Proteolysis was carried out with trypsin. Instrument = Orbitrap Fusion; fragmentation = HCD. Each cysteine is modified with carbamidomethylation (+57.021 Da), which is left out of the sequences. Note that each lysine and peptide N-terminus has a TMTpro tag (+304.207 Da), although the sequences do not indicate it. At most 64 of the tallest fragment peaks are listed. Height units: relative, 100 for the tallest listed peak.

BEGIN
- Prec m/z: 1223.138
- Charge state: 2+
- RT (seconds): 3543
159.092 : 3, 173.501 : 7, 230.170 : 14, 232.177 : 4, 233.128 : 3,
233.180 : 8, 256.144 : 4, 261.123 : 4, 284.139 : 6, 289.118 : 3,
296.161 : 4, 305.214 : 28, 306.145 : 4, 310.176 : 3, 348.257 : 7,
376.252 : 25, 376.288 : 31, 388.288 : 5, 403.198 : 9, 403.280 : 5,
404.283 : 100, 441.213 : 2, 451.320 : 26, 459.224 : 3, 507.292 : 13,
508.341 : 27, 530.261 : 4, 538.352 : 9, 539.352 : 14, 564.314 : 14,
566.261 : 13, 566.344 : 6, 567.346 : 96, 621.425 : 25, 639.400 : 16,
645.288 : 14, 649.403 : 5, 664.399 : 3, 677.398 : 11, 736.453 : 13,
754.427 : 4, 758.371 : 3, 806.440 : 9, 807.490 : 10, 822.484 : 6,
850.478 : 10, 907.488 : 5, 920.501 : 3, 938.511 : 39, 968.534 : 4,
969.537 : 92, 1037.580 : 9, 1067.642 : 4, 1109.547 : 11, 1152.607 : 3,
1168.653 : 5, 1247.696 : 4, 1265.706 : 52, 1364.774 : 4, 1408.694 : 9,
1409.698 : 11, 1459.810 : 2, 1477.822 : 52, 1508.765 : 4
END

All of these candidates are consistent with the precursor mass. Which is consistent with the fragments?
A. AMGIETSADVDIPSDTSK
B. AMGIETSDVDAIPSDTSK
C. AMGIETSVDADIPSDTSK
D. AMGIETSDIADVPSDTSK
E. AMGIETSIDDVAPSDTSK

Option D. Matched b and y ion counts: 12 for A, 12 for B, 11 for C, 15 for D and 11 for E.

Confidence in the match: 0.99
Peak labels:
305.21 tag ion
348.26 a1
376.25 b1
451.32 y1
507.29 b2
538.35 y2
564.31 b3
639.40 y3
649.40 a4
677.40 b4
754.43 y4
806.44 b5
907.49 b6
920.50 y6-H2O
938.51 y6
1037.58 y7
1109.55 b8
1152.61 y8
1408.69 b11
1409.70 b11 M+1